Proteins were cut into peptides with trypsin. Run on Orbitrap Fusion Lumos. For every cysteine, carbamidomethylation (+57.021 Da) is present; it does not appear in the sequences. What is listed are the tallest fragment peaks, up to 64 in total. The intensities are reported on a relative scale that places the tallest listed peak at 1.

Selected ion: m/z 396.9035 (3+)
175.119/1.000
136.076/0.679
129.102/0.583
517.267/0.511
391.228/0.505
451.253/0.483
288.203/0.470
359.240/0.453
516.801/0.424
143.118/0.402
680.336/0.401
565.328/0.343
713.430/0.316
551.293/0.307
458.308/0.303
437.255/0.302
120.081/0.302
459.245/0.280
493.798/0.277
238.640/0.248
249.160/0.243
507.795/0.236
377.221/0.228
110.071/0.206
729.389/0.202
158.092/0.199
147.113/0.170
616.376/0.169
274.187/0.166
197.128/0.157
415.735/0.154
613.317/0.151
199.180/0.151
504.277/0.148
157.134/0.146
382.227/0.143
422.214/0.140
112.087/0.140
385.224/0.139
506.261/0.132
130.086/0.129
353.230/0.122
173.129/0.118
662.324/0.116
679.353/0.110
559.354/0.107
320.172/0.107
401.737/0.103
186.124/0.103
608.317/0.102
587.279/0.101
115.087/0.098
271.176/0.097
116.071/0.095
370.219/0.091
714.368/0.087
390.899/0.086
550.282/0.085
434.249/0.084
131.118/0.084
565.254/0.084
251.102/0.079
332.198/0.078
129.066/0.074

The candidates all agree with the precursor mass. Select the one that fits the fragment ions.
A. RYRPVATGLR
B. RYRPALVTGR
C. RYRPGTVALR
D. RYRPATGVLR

Select C (RYRPGTVALR). b and y ions with a match: 9 for A, 7 for B, 13 for C and 9 for D.

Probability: 0.99
Interpreted peaks: y1 = 175.119, y2 = 288.203, y3 = 359.240, y4 = 458.308, y5 = 559.354, y6 = 616.376, y7 = 713.430, y9++ = 516.801, b2 = 320.172, b3++ = 238.640, b7++ = 415.735, b8++ = 451.253, b9++ = 507.795, y1-NH3 = 158.092, y2-NH3 = 271.176, b3-NH3 = 459.245, b5-NH3 = 613.317, b6-NH3 = 714.368, precursor-H2O+++ = 390.899, precursor-NH3+++ = 391.228, Imm-R-NH3 = 112.087, Imm-Y = 136.076